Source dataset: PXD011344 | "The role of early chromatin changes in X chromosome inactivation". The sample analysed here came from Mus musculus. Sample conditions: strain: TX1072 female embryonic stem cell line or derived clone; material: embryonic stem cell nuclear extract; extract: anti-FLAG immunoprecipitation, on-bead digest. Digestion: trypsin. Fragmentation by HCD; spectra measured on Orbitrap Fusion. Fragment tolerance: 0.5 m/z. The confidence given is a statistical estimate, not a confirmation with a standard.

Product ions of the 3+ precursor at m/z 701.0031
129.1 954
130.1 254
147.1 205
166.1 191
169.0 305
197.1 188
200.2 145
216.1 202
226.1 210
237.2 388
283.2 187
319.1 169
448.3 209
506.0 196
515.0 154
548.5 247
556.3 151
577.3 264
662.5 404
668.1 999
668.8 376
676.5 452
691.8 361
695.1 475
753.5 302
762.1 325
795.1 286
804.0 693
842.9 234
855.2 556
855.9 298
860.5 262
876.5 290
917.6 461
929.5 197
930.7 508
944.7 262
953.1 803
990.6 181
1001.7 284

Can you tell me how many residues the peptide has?
22 residues.

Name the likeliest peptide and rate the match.
VPANLTSSCHTNGVATAGDSAK
Conf.: firm, 99%
Lower-ranked matches: none

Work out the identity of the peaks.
[(147.1, "y1+"), (548.5, "y6+"), (876.5, "y10+"), (990.6, "y11+"), (753.5, "y16++"), (804.0, "y17++"), (860.5, "y18++"), (917.6, "y19++"), (953.1, "y20++"), (1001.7, "y21++"), (668.1, "y21+++"), (197.1, "b2+"), (506.0, "b10++"), (556.3, "b11++"), (691.8, "b14++"), (129.1, "y1-H2O+"), (200.2, "y2-H2O+"), (169.0, "a2+"), (695.1, "prec-H2O+++")]

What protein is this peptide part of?
Inactive tyrosine-protein kinase PRAG1 (Prag1, Q571I4), residues 565 to 586.

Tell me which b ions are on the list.
b2, b10, b11 and b14.

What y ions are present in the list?
y1, y6, y10, y11, y16, y17, y18, y19, y20 and y21.

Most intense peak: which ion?
m/z 668.1 is identified as y21+++, representing the last 21 residues (PANLTSSCHTNGVATAGDSAK), charge 3+.